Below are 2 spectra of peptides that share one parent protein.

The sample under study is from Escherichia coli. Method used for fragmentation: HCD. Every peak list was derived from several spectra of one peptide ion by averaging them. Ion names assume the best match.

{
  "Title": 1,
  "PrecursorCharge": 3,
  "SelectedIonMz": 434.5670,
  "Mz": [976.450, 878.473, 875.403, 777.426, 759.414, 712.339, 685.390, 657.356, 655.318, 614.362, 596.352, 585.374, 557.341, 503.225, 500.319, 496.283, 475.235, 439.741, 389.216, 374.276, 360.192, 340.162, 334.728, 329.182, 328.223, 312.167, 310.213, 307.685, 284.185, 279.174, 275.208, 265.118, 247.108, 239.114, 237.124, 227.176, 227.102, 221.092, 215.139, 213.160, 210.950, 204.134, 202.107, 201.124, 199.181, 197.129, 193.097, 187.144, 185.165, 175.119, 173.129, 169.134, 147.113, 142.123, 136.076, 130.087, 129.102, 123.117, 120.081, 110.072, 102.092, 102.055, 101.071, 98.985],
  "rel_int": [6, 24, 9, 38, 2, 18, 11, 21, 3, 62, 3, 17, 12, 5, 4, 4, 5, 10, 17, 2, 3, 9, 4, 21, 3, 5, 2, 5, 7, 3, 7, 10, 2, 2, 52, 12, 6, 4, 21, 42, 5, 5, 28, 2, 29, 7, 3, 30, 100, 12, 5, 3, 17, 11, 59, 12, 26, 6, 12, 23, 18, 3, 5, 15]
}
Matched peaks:
m/z 129.102: y1-H2O+
m/z 130.087: y1-NH3+
m/z 136.076: immonium Y
m/z 147.113: y1+
m/z 185.165: a2+
m/z 187.144: internal-IT-CO
m/z 193.097: internal-YG-CO
m/z 197.129: internal-IT-H2O
m/z 199.181: internal-LI-CO
m/z 213.160: b2+
m/z 215.139: internal-IT
m/z 221.092: internal-YG
m/z 227.176: internal-LI
m/z 237.124: internal-TY-CO
m/z 247.108: internal-TY-H2O
m/z 265.118: internal-TY
m/z 275.208: y2+
m/z 279.174: y6-H3PO4++
m/z 307.685: y7-H3PO4++
m/z 310.213: internal-LIT-H2O
m/z 328.223: internal-LIT
m/z 374.276: y3+
m/z 389.216: y8-H3PO4++
m/z 439.741: y9-H3PO4++
m/z 496.283: y10-H3PO4++
m/z 500.319: y5-H3PO4+
m/z 557.341: y6-H3PO4+
m/z 614.362: y7-H3PO4+
m/z 655.318: y6+
m/z 712.339: y7+
m/z 777.426: y8-H3PO4+
m/z 875.403: y8+
m/z 878.473: y9-H3PO4+
m/z 976.450: y9+
First choice: VLITYGGGS[Phospho]VKK, confident, 99%

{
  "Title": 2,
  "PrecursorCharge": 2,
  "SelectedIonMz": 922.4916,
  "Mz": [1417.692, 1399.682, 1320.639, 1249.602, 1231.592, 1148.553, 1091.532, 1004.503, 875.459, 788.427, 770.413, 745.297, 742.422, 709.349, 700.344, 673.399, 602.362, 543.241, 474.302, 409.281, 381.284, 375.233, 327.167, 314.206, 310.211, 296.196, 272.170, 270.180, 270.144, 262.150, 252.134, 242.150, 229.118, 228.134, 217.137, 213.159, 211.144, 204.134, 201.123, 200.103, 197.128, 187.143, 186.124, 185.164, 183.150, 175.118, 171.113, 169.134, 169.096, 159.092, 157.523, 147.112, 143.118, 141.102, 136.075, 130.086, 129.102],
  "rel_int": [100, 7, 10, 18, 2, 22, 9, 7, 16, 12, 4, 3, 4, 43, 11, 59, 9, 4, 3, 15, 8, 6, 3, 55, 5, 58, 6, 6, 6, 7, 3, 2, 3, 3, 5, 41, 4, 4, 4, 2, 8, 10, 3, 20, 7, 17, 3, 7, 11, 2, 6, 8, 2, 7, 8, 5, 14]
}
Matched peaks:
m/z 141.102: internal-PA-CO
m/z 143.118: internal-AV-CO
m/z 169.096: internal-PA
m/z 171.113: internal-AV
m/z 175.118: y1+
m/z 183.150: internal-LP-CO
m/z 185.164: a2+
m/z 200.103: internal-AGA
m/z 201.123: internal-IS
m/z 211.144: internal-LP
m/z 213.159: b2+
m/z 228.134: internal-GAV
m/z 252.134: internal-PAT-H2O
m/z 262.150: y2+
m/z 270.144: internal-PAT
m/z 296.196: b3-H2O+
m/z 314.206: b3+
m/z 327.167: internal-PATG
m/z 375.233: y3+
m/z 409.281: b4-H2O+
m/z 474.302: y4+
m/z 543.241: internal-PATGSE
m/z 602.362: y6+
m/z 673.399: y7+
m/z 700.344: y15-H2O++
m/z 709.349: y15++
m/z 770.413: y8-H2O+
m/z 788.427: y8+
m/z 875.459: y9+
m/z 1004.503: y10+
m/z 1091.532: y11+
m/z 1148.553: y12+
m/z 1231.592: y13-H2O+
m/z 1249.602: y13+
m/z 1320.639: y14+
m/z 1399.682: y15-H2O+
m/z 1417.692: y15+
First choice: VLTLPATGSESN[Deamidated]AGAVISR, confident, 99%

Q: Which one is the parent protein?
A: NADPH-dependent aldehyde reductase YqhD (yqhD, Q46856).

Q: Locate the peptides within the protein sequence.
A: VLITYGGGSVKK (32-43), VLTLPATGSESNAGAVISR (136-154).

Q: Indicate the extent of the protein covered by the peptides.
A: 31 of 387 residues; coverage 8%.